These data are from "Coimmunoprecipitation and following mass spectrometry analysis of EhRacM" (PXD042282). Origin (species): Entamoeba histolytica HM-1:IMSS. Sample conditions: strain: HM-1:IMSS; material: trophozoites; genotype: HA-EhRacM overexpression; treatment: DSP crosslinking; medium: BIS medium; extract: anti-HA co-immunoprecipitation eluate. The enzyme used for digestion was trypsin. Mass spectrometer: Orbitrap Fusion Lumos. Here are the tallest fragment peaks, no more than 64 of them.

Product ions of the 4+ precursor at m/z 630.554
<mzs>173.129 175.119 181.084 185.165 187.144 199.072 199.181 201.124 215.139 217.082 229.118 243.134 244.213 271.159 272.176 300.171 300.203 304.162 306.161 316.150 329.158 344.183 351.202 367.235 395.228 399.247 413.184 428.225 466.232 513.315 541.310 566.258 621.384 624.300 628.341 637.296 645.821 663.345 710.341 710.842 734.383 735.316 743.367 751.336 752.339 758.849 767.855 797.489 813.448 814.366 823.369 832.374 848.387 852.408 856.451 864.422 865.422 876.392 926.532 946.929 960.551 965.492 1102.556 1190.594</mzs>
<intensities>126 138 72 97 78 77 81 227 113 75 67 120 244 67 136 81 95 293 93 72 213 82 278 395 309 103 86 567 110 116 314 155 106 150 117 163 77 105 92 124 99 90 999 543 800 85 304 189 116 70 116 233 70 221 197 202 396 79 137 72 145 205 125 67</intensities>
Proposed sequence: RGDVLSDLEDETSHLVESADGFK (0.99)
Calculated monoisotopic mass: 2518.1823 Da
Observed mass: 2518.187 Da
Stretches of unproven order: R1-D3, T12-S13, V16-E17, S18-A19, G21-K23
Fragment annotation: 173.129 is internal-LS-CO; 199.072 is internal-ES-H2O; 201.124 is internal-LS; 215.139 is internal-LE-CO; 217.082 is internal-ES; 229.118 is internal-DL; 243.134 is internal-LE; 271.159 is b5 2+; 306.161 is b6-NH3 2+; 316.150 is internal-LSD; 329.158 is b3; 351.202 is y3; 428.225 is b4; 466.232 is y4; 513.315 is a5; 541.310 is b5; 624.300 is y6; 628.341 is b6; 645.821 is y12 2+; 710.341 is y13 2+; 710.842 is y13 2+ iso1; 743.367 is b7; 758.849 is y14-H2O 2+; 767.855 is y14 2+; 823.369 is y15-H2O 2+; 832.374 is y15 2+; 852.408 is y8; 856.451 is b8; 965.492 is y9; 1102.556 is y10